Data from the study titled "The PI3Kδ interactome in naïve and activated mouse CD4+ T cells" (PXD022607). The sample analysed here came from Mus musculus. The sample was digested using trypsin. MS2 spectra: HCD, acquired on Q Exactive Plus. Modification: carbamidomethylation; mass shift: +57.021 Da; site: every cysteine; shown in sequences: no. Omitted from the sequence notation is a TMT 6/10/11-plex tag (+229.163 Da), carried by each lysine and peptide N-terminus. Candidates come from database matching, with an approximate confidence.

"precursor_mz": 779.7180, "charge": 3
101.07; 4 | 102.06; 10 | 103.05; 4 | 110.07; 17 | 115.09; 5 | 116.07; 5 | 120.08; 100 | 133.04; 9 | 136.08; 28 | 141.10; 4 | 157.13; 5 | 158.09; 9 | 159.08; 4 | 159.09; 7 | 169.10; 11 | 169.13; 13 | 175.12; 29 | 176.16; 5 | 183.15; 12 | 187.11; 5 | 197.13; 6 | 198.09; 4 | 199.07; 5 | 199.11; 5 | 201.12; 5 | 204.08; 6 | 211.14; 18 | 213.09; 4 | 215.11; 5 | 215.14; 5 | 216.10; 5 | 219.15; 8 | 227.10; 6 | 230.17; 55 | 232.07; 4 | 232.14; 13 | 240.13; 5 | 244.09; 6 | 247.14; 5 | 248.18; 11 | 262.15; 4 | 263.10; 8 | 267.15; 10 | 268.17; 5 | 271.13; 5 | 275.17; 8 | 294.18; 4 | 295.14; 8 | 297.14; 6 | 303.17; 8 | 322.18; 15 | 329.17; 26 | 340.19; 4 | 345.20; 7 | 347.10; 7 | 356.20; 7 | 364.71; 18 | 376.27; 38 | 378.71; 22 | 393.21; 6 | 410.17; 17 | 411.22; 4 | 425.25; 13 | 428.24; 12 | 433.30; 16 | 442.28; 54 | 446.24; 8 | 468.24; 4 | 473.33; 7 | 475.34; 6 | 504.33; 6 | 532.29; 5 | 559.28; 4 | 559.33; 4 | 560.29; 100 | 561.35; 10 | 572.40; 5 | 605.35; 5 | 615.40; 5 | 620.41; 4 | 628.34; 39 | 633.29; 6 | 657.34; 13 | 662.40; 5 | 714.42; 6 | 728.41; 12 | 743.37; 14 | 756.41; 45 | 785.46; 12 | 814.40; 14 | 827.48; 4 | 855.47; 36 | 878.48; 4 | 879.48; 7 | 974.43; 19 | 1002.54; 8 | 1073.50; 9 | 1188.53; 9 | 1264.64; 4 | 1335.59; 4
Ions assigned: Imm-F at 120.08, b3 at 560.29, cleaved tag at 230.17, y4 at 442.28, b5 at 756.41, y6 at 628.34, b6 at 855.47, y1 at 175.12, y9 at 974.43, internal PL at 211.14, internal FFD at 410.17, internal EPL-H2O at 322.18, y7 at 743.37, y8 at 814.40, b4 at 657.34, y4-NH3 at 425.25, internal PV-CO at 169.13, y2 at 232.14, a5 at 728.41, internal PL-CO at 183.15, Imm-E at 102.06, internal FF-CO at 267.15, Imm-C(cam) at 133.04, y11 at 1188.53, y1-NH3 at 158.09, y10 at 1073.50, b7 at 1002.54, internal FD at 263.10, internal FF at 295.14, b2 at 446.24, internal VF-CO at 219.15, internal CAD at 347.10, b1 at 345.20, internal ADG at 244.09, internal CA-CO at 204.08, internal PV at 197.13, internal EP at 227.10, internal EP-CO at 199.11, y2-NH3 at 215.11, internal VF at 247.14, a3 at 532.29, internal TN at 216.10, internal PLG at 268.17, a6 at 827.48, internal TN-H2O at 198.09, b9 at 1264.64, internal CA at 232.07, y12 at 1335.59, internal EPL at 340.19
Best hit: DTNPVVFFDVCADGEPLGR (confidence 99%)
Chemical formula: C100[13C]4H158N25[15N]O33S | Monoisotopic mass: 2336.1310 Da | Mass error: +0.5 ppm | Bonds covered: 16 of 18 | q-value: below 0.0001 | Organism: Mus musculus